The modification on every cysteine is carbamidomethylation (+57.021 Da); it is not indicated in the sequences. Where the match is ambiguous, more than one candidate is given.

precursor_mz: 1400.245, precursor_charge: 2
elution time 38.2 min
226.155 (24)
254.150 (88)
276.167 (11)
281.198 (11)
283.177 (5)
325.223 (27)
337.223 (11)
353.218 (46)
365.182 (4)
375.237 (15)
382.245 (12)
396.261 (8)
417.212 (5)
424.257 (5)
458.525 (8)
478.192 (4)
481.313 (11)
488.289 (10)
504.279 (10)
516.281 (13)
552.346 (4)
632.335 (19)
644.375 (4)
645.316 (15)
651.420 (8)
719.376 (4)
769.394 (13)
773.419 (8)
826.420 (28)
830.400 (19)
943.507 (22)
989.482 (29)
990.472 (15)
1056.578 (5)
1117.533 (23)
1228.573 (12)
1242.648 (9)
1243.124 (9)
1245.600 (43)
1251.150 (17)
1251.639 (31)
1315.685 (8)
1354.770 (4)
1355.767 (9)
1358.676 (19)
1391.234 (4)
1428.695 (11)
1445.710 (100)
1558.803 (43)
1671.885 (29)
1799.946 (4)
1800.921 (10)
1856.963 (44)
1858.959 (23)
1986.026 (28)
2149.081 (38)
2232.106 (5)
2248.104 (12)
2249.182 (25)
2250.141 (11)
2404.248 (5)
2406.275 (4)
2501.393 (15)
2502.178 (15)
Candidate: GLKPGVVYEGQLISIQQYGHQEVTR
Conf.: 0.99
Molecular formula: C125H199N35O38
Calculated monoisotopic mass: 2798.4715 Da
Order not fixed by the main ion series: G1-K3, G5-V6, T24-R25
Matched peaks:
226.155 (24) = int. KP
254.150 (88) = int. PGV
276.167 (11) = y2
281.198 (11) = b3-H2O
283.177 (5) = int. KPG
325.223 (27) = ?
337.223 (11) = ?
353.218 (46) = int. PGVV
365.182 (4) = ?
375.237 (15) = y3
382.245 (12) = int. KPGV
396.261 (8) = b4
417.212 (5) = ?
424.257 (5) = ?
458.525 (8) = ?
478.192 (4) = int. YEGQ
481.313 (11) = ?
488.289 (10) = ?
504.279 (10) = y4
516.281 (13) = int. PGVVY
552.346 (4) = b6
632.335 (19) = y5
644.375 (4) = ?
645.316 (15) = ?
651.420 (8) = b7
719.376 (4) = ?
769.394 (13) = y6
773.419 (8) = ?
826.420 (28) = y7
830.400 (19) = ?
943.507 (22) = ?
989.482 (29) = y8
990.472 (15) = ?
1056.578 (5) = ?
1117.533 (23) = y9
1228.573 (12) = y10-NH3
1242.648 (9) = y22-NH3^2
1243.124 (9) = ?
1245.600 (43) = y10
1251.150 (17) = y22^2
1251.639 (31) = ?
1315.685 (8) = ?
1354.770 (4) = b13
1355.767 (9) = ?
1358.676 (19) = y11
1391.234 (4) = prec-H2O^2
1428.695 (11) = y12-NH3
1445.710 (100) = y12
1558.803 (43) = y13
1671.885 (29) = y14
1799.946 (4) = y15
1800.921 (10) = ?
1856.963 (44) = y16
1858.959 (23) = ?
1986.026 (28) = y17
2149.081 (38) = y18
2232.106 (5) = ?
2248.104 (12) = y19
2249.182 (25) = ?
2250.141 (11) = ?
2404.248 (5) = y21
2406.275 (4) = ?
2501.393 (15) = ?
2502.178 (15) = ?

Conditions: Species: Homo sapiens. For digestion, trypsin was used. For these spectra the fragmentation method was HCD.